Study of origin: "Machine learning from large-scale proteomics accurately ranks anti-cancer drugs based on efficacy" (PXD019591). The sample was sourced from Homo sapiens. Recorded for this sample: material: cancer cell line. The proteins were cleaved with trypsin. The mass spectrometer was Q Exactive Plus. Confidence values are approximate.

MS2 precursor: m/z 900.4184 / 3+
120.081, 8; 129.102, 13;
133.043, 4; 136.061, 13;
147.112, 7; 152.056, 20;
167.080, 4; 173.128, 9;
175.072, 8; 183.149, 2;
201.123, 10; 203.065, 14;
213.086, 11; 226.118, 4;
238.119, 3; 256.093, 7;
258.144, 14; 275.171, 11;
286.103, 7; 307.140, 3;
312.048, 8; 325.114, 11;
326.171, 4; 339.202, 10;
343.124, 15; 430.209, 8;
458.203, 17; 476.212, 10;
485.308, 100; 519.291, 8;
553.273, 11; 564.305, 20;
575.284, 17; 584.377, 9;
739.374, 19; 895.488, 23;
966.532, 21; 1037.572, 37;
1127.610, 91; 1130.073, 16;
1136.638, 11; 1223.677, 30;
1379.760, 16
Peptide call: DSAS[Phospho]PSTSSFC[Carbamidomethyl]LGVSVAASSHVPIQK
Estimated confidence: very likely
PTMs: phosphorylation on S4 and carbamidomethylation on C11; Explained intensity: 54%; Bond coverage: 11 of 25; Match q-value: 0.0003; Protein's organism: Homo sapiens; Observed mass: 2698.233 Da; Residues whose order the peaks leave open: D1-S2, A3-S4, P5-L12, G13-V14, A18-H21, P23-I24
Fragment matches: 120.081 [imm. F] | 129.102 [y1-H2O] | 133.043 [imm. C(cam)] | 147.112 [y1] | 175.072 [a2] | 203.065 [b2] | 256.093 [b3-H2O] | 258.144 [y2-NH3] | 275.171 [y2] | 339.202 [PIQ internal] | 343.124 [b4-H3PO4] | 430.209 [C[Carbamidomethyl]LGV internal] | 485.308 [y4] | 519.291 [y10 2+] | 584.377 [y5] | 966.532 [y9] | 1037.572 [y10] | 1130.073 [y22 2+] | 1136.638 [y11] | 1223.677 [y12] | 1379.760 [y14]